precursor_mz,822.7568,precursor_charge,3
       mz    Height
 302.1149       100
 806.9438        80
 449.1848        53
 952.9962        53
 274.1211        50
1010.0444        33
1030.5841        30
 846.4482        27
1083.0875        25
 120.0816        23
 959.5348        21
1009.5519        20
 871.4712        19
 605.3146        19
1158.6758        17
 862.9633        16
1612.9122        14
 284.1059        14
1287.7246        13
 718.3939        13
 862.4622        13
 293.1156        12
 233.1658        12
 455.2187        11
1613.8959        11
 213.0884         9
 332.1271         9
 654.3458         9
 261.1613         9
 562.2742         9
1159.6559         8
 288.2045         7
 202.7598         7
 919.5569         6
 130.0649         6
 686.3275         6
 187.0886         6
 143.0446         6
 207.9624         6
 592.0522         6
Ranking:
1) DWFIYEPDLEKAIQLGMELR - 0.99
Elemental formula: C114H172N26O33S; Theoretical neutral mass: 2465.2301 Da; Error: +7.5 ppm; Backbone bonds with an ion: 13 of 19; Neutral mass: 2465.249 Da; Residues the ladder does not order: D1-W2, P7-L9, G16-E18, L19-R20
Fragment annotation:
120.0816,F immonium
213.0884,int(PD)
233.1658,int(FI-CO)
261.1613,int(FI)
274.1211,a2
284.1059,b2-H2O
288.2045,y2
293.1156,int(YE)
302.1149,b2
449.1848,b3
455.2187,int(EPDL)
562.2742,b4
605.3146,y5
654.3458,int(PDLEKA)
718.3939,y6
806.9438,y14^2+
846.4482,y7
862.4622,y15-H2O^2+
862.9633,y15-NH3^2+
871.4712,y15^2+
952.9962,y16^2+
959.5348,y8
1009.5519,y17^2+
1030.5841,y9
1083.0875,y18^2+
1158.6758,y10
1287.7246,y11
1612.9122,y14

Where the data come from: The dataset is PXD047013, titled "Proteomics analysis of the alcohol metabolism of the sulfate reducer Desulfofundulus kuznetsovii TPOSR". The sample under study is from Desulfofundulus sp. TPOSR. Sample conditions: strain: TPOSR (DSM 110707); genome: GCF_011393055.1; material: cells; treatment: methanol (20 mM) as electron donor; time: mid-exponential phase. The proteins were cleaved with trypsin. The measurements used Orbitrap Exploris 480 as the mass spectrometer and HCD for fragmentation.